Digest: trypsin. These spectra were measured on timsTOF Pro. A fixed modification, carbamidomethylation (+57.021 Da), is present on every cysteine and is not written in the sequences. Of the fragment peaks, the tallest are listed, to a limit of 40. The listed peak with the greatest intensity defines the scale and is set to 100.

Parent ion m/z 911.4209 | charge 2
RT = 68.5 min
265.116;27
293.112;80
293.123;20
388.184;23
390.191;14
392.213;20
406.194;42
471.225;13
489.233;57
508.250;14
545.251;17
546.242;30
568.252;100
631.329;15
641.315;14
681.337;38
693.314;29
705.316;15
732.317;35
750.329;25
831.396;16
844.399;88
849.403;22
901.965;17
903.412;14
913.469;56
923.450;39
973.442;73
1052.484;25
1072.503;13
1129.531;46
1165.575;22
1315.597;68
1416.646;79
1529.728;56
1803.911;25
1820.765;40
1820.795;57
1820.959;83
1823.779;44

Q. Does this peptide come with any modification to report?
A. No reportable modification.

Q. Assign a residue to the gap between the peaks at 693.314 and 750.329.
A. Between the peaks lies a gap of 57.015, matching glycine (G), for which the residue mass is 57.021.

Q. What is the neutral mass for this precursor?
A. 1820.827 Da = 2 × (m/z − 1.00728).

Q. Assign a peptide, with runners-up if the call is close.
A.
1) EYITGEGVEYICFNK | high

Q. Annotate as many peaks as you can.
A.
568.252,y4
681.337,y5
844.399,y6
973.442,y7
1072.503,y8
1129.531,y9
1315.597,y11
1416.646,y12
1529.728,y13
293.112,b2
406.194,b3
693.314,b6
750.329,b7
849.403,b8
388.184,b3-H2O
489.233,b4-H2O
732.317,b7-H2O
265.116,a2

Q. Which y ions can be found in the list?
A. y4, y5, y6, y7, y8, y9, y11, y12 and y13.